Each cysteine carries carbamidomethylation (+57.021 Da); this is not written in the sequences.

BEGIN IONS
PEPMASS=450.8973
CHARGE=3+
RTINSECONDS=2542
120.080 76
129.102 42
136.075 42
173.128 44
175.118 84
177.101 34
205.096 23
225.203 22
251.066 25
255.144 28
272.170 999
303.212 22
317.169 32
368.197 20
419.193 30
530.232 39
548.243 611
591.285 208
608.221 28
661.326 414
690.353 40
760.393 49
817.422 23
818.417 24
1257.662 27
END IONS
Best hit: ERFDIVGFDPR
Certainty: 0.99
Chemical formula: C61H91N17O18; Calculated monoisotopic mass: 1349.6728 Da; Error: -2.0 ppm; Bonds covered: 6 of 10; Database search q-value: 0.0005; Source protein: Tripeptidyl-peptidase B Serine peptidase MEROPS family S33 (MSMEI_4195, I7G4U3); Taxon: Mycolicibacterium smegmatis; Measured neutral mass: 1349.670 Da; Stretches of unproven order: E1-D4, F8-D9
Assignments: [(175.118, "y1"), (272.170, "y2"), (591.285, "y5"), (690.353, "y6"), (548.243, "b4"), (661.326, "b5"), (760.393, "b6"), (817.422, "b7"), (255.144, "y2-NH3"), (530.232, "b4-H2O"), (177.101, "internal-GF-CO"), (205.096, "internal-GF"), (419.193, "internal-VGFD"), (120.080, "F immonium")]

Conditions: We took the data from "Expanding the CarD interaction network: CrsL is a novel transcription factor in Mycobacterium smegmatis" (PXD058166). The analysed material came from Mycolicibacterium smegmatis. The sample: material: cells; genotype: CarD-FLAG; treatment: anhydrotetracycline induction; dose: 1 ng/mL anhydrotetracycline; time: stationary phase (24 h); medium: Middlebrook 7H9 with 0.2% glycerol and 0.05% Tween 80; extract: anti-FLAG immunoprecipitation eluate. The peptides come from proteins digested with trypsin. Setup: Orbitrap Fusion Lumos, HCD.